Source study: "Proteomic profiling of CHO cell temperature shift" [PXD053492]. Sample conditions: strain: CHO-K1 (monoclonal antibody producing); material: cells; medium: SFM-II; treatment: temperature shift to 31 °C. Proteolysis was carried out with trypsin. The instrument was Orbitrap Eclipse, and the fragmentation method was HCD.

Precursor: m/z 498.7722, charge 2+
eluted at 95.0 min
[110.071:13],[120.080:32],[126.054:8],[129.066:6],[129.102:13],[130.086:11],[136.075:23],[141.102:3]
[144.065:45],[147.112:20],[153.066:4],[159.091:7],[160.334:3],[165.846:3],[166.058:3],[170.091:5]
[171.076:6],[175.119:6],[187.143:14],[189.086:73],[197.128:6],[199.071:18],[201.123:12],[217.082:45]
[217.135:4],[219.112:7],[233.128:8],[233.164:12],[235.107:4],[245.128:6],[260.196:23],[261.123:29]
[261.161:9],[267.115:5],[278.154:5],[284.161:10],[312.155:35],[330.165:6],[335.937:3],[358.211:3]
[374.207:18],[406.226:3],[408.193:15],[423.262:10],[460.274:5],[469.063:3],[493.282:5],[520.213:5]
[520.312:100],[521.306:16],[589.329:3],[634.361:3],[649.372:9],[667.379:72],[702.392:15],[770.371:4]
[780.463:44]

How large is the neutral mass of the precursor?
By the relation M = (m/z − 1.00728) × 2, M is 995.530 Da.

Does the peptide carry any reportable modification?
None to report.

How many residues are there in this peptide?
The peptide has 8 residues.

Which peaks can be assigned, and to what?
m/z 147.112: y1 +K
m/z 260.196: y2 +I
m/z 423.262: y3 +Y
m/z 520.312: y4 +P
m/z 667.379: y5 +F
m/z 780.463: y6 +L
m/z 217.082: b2 +DT
m/z 330.165: b3 +L
m/z 129.102: y1-H2O
m/z 130.086: y1-NH3
m/z 199.071: b2-H2O
m/z 312.155: b3-H2O
m/z 189.086: a2
m/z 217.135: internal-FP-CO
m/z 233.128: internal-PY-CO
m/z 233.164: internal-LF-CO
m/z 245.128: internal-FP
m/z 261.123: internal-PY
m/z 261.161: internal-LF
m/z 358.211: internal-LFP
m/z 374.207: internal-PYI
m/z 408.193: internal-FPY
m/z 120.080: Imm-F
m/z 136.075: Imm-Y

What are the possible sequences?
#1 DTLFPYIK, 99%

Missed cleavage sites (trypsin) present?
No site was missed.

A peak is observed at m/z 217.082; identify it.
Identity of m/z 217.082: b2 - the first 2 residues (DT), charge 1+.

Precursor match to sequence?
The theoretical value, m/z 498.7737, yields a relative error of -2.9 ppm.

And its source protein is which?
Enolase-phosphatase E1 (Enoph1, A0A9J7KBK7), residues 33 to 40.